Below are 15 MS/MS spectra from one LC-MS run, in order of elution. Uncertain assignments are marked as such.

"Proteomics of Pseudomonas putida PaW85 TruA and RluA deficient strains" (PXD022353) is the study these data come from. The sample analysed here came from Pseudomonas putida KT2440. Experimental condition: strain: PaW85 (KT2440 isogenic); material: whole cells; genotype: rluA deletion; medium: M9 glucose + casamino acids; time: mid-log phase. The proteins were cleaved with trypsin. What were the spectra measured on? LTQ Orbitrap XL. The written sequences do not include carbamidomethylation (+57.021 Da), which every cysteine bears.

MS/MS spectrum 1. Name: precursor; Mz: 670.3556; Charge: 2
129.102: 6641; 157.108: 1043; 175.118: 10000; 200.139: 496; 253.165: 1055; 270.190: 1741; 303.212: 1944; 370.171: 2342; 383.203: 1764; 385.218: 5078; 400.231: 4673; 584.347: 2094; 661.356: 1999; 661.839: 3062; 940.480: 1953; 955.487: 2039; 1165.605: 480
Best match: LRDGQGEALPAGR
Est. probability: 90%
Ion assignments:
- y1, 175.118
- b3, 385.218
- y4, 400.231
- prec-NH3++, 661.839
- b7-NH3++, 370.171
- y6, 584.347
- y10, 955.487
- prec-H2O++, 661.356
- b9, 940.480
- y4-NH3, 383.203
- b2, 270.190
- b2-NH3, 253.165
- y1-H2O, 157.108
- b12, 1165.605

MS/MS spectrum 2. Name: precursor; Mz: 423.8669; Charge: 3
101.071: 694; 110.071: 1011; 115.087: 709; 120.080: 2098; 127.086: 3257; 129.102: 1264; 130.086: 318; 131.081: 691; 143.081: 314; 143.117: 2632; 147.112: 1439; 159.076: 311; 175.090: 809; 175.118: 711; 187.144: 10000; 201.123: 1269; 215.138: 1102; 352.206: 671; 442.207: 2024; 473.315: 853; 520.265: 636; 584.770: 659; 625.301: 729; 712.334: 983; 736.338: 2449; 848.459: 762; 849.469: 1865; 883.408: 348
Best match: TGDIFSEGCRK
Est. probability: 99%
Ion assignments:
- y6, 736.338
- F immonium, 120.080
- y7++, 442.207
- y1, 147.112
- y1-H2O, 129.102
- a2, 131.081
- y10++, 584.770
- y4, 520.265
- y7, 883.408
- y1-NH3, 130.086
- b2, 159.076

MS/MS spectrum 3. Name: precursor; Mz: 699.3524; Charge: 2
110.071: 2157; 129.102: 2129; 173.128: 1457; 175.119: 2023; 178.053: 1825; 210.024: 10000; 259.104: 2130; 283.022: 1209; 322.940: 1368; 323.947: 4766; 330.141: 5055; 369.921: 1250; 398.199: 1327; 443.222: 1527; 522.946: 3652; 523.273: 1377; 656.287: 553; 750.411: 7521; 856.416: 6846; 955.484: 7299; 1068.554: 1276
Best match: SGNALVSLGEHDAK
Est. probability: 90%
Ion assignments:
- y9, 955.484
- y8, 856.416
- b4, 330.141
- H immonium, 110.071
- b3, 259.104
- y1-H2O, 129.102
- b5, 443.222

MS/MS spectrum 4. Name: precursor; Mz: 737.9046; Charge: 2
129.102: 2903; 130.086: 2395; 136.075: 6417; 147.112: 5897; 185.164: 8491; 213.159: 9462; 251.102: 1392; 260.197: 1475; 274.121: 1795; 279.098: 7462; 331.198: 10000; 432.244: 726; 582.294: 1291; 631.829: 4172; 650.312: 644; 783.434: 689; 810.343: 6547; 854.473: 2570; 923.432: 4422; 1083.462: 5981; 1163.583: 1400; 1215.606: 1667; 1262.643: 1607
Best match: IVVDGHAAYFAAIK
Est. probability: 90%
Ion assignments:
- b2, 213.159
- a2, 185.164
- Y immonium, 136.075
- y1, 147.112
- y12++, 631.829
- y1-H2O, 129.102
- y8, 854.473
- y1-NH3, 130.086
- b12, 1215.606
- y12, 1262.643
- y2, 260.197
- y11, 1163.583
- y11++, 582.294
- y7, 783.434
Further peaks fit a co-eluting peptide: YDICICSMTPSK [z=2] - b2 279.098, y3 331.198, y4 432.244, y6 650.312, y7 810.343, y8 923.432, y9 1083.462

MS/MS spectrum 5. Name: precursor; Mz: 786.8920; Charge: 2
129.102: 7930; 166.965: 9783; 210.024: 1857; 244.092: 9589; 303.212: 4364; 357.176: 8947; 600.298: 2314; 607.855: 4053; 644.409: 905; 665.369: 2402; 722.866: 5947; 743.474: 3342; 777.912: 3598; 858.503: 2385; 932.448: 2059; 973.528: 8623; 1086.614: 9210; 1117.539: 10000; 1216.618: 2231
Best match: NELVNACIQDLQR
Est. probability: 90%
Ion assignments:
- y9, 1117.539
- b2, 244.092
- b3, 357.176
- y10-NH3++, 600.298
- y10, 1216.618

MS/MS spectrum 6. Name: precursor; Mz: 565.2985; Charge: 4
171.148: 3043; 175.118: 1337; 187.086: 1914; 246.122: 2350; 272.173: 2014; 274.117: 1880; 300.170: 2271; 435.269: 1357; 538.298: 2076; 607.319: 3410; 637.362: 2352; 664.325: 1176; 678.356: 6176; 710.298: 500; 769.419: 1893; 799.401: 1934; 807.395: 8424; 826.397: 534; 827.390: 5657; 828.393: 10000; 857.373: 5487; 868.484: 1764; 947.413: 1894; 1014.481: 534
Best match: VVDGKGNVVLEQNVEAGDIFR
Est. probability: 90%
Ion assignments:
- y7, 807.395
- y6, 678.356
- y5, 607.319
- a2, 171.148
- b6-H2O, 538.298
- b8, 769.419
- b9, 868.484
- y3, 435.269
- y1, 175.118

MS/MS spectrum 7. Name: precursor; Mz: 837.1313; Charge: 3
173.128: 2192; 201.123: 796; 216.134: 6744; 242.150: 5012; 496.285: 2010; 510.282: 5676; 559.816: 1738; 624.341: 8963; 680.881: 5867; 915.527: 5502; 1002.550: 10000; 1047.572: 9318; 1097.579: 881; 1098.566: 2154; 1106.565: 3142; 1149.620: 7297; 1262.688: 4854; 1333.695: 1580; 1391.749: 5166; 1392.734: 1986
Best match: SLSKPQALGHVELFSGTAEAVLVR
Est. probability: 90%
Ion assignments:
- y10, 1002.550
- y20++, 1047.572
- b12++, 624.341
- y11, 1149.620
- int(SK), 216.134
- b13++, 680.881
- b10++, 510.282
- y9, 915.527
- y13, 1391.749
- int(ALG), 242.150
- y12, 1262.688
- a2, 173.128
- b5-NH3, 496.285
- b11++, 559.816
- b2, 201.123

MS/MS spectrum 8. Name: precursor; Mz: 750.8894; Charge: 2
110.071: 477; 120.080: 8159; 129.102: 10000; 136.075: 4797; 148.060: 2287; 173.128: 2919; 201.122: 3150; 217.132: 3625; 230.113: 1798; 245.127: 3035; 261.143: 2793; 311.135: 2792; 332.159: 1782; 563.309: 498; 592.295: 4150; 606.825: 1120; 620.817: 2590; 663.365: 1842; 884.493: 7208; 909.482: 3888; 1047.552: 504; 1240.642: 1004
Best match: KINDKYFPFSIE
Est. probability: 90%
Ion assignments:
- F immonium, 120.080
- Y immonium, 136.075
- y5, 592.295
- b7, 909.482
- int(FP-CO), 217.132
- int(SI), 201.122
- int(FP), 245.127
- int(SI-CO), 173.128
- y2, 261.143
- int(YF), 311.135
- b10++, 620.817
- y1, 148.060
- int(PFS), 332.159
- b10, 1240.642

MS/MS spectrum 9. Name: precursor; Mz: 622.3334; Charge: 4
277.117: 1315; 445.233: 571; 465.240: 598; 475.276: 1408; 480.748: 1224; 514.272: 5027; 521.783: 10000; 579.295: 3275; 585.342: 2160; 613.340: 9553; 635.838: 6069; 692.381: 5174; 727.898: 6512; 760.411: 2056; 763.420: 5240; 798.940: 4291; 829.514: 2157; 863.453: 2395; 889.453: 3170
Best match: RTGAQVFEAAAIIDLPELDGSRR at M+1
Est. probability: 90%
Ion assignments:
- y9++, 521.783
- b6, 613.340
- y13++, 727.898
- y11++, 635.838
- y14++, 763.420
- y12++, 692.381
- b5, 514.272
- y15++, 798.940
- y10++, 579.295
- b8, 889.453
- y16++, 863.453
- a6, 585.342
- b7, 760.411
- y4, 475.276
- int(FE), 277.117
- b9++, 480.748
- y8++, 465.240
- b8++, 445.233

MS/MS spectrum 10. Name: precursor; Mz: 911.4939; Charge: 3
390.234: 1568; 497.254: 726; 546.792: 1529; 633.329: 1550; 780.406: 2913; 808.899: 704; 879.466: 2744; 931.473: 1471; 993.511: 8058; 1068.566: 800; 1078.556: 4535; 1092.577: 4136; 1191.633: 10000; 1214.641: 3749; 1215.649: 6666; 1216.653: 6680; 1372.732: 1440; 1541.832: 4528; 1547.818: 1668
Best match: RVVYDFVNVVNGEANLQQALIKDK
Est. probability: 90%
Ion assignments:
- b10, 1191.633
- b8, 993.511
- y14, 1541.832
- b9, 1092.577
- b6, 780.406
- b7, 879.466
- y3, 390.234
- b5, 633.329
- b9++, 546.792
- b8++, 497.254

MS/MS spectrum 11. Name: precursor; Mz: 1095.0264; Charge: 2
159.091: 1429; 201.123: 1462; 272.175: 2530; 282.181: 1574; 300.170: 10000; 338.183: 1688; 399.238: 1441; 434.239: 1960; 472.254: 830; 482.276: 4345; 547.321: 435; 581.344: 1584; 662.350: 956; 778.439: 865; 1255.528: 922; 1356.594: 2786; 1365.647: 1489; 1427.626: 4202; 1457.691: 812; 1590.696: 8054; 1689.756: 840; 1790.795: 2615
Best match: LWVTVYATDDEAYDIWTK
Est. probability: 99%
Ion assignments:
- b2, 300.170
- y13, 1590.696
- b4-H2O, 482.276
- y12, 1427.626
- y11, 1356.594
- y15, 1790.795
- a2, 272.175
- y3, 434.239
- b5-H2O, 581.344
- int(VT), 201.123
- b3, 399.238
- W immonium, 159.091
- y5, 662.350
- y14, 1689.756
- y4, 547.321

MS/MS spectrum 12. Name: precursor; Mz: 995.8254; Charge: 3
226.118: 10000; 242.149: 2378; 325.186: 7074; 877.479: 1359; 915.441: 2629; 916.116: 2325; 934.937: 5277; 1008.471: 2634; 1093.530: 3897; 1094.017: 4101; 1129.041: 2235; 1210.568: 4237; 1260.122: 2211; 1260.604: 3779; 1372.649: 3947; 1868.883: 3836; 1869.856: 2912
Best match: IQPQVYAGLFPVSSDDFEDFRDALQK
Est. probability: 90%
Ion assignments:
- int(QP), 226.118
- int(PQV), 325.186
- y16++, 934.937
- y21++, 1210.568
- y24++, 1372.649
- y19++, 1093.530
- y16, 1868.883
- y17++, 1008.471
- y24+++, 915.441
- b2, 242.149
- y20++, 1129.041
- y22++, 1260.122
- y7, 877.479

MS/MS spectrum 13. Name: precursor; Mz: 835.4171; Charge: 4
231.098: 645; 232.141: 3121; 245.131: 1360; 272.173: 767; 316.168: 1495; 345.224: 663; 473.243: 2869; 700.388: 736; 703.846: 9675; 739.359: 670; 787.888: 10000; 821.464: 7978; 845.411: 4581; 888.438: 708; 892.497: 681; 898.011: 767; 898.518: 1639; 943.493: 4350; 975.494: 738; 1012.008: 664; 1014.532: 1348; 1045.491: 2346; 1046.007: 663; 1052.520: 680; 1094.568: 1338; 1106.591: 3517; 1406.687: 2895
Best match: MLALAGTPLGMDFAFLDPAPDACAAPLGEHLR
Est. probability: 65%
Also possible: MLALAGTPLGMNFAFLDPAPDACAAPLGEHLR at M+1 (25%)
Another sequence also explains some of the peaks.
Ion assignments, assuming the first:
- y15++, 787.888
- y13++, 703.846
- y7, 821.464
- y16++, 845.411
- y13, 1406.687
- b3, 316.168
- b2, 245.131
- y18++, 975.494
- y8, 892.497
- y14++, 739.359

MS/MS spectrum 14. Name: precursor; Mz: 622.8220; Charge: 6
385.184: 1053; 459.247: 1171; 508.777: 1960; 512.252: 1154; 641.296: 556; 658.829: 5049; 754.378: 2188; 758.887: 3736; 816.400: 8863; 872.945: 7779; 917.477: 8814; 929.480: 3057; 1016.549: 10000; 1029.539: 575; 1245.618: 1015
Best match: LAAHPQIGEVPAFSAEANALLDSLATDFKLEHAER
Est. probability: 90%
Ion assignments:
- b10, 1016.549
- y14++, 816.400
- b9, 917.477
- y15++, 872.945
- y11++, 658.829
- y13++, 758.887
- y16++, 929.480
- y6, 754.378
- b10++, 508.777
- b9++, 459.247
- y4, 512.252
- y10, 1245.618
- y8, 1029.539
- y5, 641.296

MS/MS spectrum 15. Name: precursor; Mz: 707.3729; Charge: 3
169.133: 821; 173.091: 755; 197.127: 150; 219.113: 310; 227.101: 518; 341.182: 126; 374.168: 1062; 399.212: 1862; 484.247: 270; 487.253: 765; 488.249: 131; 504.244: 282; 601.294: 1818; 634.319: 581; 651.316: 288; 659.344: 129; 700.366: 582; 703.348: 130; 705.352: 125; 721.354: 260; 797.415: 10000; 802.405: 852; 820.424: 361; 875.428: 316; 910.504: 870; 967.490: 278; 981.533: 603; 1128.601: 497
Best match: TAPEFIFSVFAIPVGSYFK
Est. probability: 90%
Ion assignments:
- y7, 797.415
- y7++, 399.212
- y5, 601.294
- int(PEF), 374.168
- y8, 910.504
- int(PV-CO), 169.133
- int(PEFI), 487.253
- b2, 173.091
- y9, 981.533
- y6, 700.366
- int(PEFIF), 634.319
- int(PE), 227.101
- y10, 1128.601
- b8-H2O, 875.428
- int(FA), 219.113
- int(PVGSYF), 651.316
- int(PVGSY), 504.244
- int(PEFIFS), 721.354
- int(PV), 197.127
- b6, 659.344
- int(PVGS), 341.182